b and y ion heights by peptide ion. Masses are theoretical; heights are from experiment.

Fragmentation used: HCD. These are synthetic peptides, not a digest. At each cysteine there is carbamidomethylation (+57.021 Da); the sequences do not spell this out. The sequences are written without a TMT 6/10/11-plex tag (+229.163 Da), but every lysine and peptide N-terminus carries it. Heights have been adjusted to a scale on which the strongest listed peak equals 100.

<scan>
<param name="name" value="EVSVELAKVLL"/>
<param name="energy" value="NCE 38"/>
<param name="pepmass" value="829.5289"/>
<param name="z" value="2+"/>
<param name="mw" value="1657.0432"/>
<mz>245.186 344.254 359.213 458.281 545.313 644.382 657.905 701.512 707.440 763.982 772.549 773.424 885.633 886.508 957.545 1014.676 1113.745 1200.776 1299.845</mz>
<intensity>1 2 68 34 30 26 100 16 78 44 16 36 14 21 22 11 4 13 7</intensity>
<label>"y2" "y3" "b1" "b2" "b3" "b4" "b8++" "y4" "b9++" "b10++" "y5" "b5" "y6" "b6" "b7" "y7" "y8" "y9" "y10"</label>
</scan>

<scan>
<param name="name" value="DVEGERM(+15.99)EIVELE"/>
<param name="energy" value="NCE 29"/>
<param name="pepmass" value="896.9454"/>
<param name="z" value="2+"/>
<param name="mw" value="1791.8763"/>
<mz>148.060 261.145 345.197 458.240 573.308 596.279 652.821 702.356 759.372 766.877 823.419</mz>
<intensity>27 36 73 18 36 27 27 27 27 100 45</intensity>
<label>"y1" "y2" "b1" "b6++" "b3" "b8++" "b9++" "b10++" "b5" "b11++" "b12++"</label>
</scan>

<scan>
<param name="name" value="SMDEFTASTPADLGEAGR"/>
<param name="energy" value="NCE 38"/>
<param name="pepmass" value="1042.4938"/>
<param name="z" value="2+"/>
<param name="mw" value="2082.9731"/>
<mz>175.119 232.140 303.178 317.202 432.220 448.243 489.242 563.270 602.326 692.312 717.353 788.390 839.381 885.442 940.428 986.490 1011.465 1073.522 1098.497 1144.559 1199.545 1245.607 1392.675 1482.662 1521.718 1636.745</mz>
<intensity>14 5 26 22 3 12 9 63 100 32 5 2 19 23 15 4 12 8 9 9 5 9 5 5 8 2</intensity>
<label>"y1" "y2" "y3" "b1" "y4" "b2" "y5" "b3" "y6" "b4" "y7" "y8" "b5" "y9" "b6" "y10" "b7" "y11" "b8" "y12" "b9" "y13" "y14" "b12" "y15" "y16"</label>
</scan>

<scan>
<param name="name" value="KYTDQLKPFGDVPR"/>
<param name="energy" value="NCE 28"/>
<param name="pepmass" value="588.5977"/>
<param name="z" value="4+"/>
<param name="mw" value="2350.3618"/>
<mz>371.240 483.787 522.327 661.050 693.409</mz>
<intensity>45 36 27 100 18</intensity>
<label>"y3" "b4++" "b7+++" "b11+++" "y10++"</label>
</scan>

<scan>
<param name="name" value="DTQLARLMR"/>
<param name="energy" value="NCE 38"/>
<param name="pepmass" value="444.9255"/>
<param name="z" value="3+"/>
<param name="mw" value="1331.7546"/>
<mz>175.119 306.159 323.694 345.197 380.237 419.243 444.266 446.245 457.766 494.790 514.309 574.303 579.829 687.387 758.425</mz>
<intensity>88 18 6 47 6 41 24 47 38 100 15 76 18 18 6</intensity>
<label>"y1" "y2" "y5++" "b1" "y6++" "y3" "y7++" "b2" "b6++" "y8++" "b7++" "b3" "b8++" "b4" "b5"</label>
</scan>

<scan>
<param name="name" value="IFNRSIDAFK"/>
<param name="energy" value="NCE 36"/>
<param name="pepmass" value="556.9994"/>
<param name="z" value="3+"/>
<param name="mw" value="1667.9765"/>
<mz>262.176 343.254 376.276 380.737 424.253 480.795 490.323 523.344 533.316 538.309 573.827 590.338 594.381 604.366 647.361 663.872 709.408 822.492 847.499 909.524 1075.610 1146.647 1293.715</mz>
<intensity>2 14 25 14 6 4 9 23 2 100 5 2 66 7 6 13 27 6 1 10 4 1 1</intensity>
<label>"y2++" "b1" "y1" "b4++" "b5++" "b6++" "b2" "y2" "y7++" "b7++" "b8++" "y8++" "y3" "b3" "b9++" "y9++" "y4" "y5" "b5" "y6" "b7" "b8" "b9"</label>
</scan>

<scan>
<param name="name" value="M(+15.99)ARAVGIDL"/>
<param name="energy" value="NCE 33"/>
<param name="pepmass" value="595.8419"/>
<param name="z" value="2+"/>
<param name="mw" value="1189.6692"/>
<mz>132.102 247.129 472.781 530.295 587.340 814.478</mz>
<intensity>4 24 12 100 12 12</intensity>
<label>"y1" "y2" "b7++" "b8++" "y6" "y8"</label>
</scan>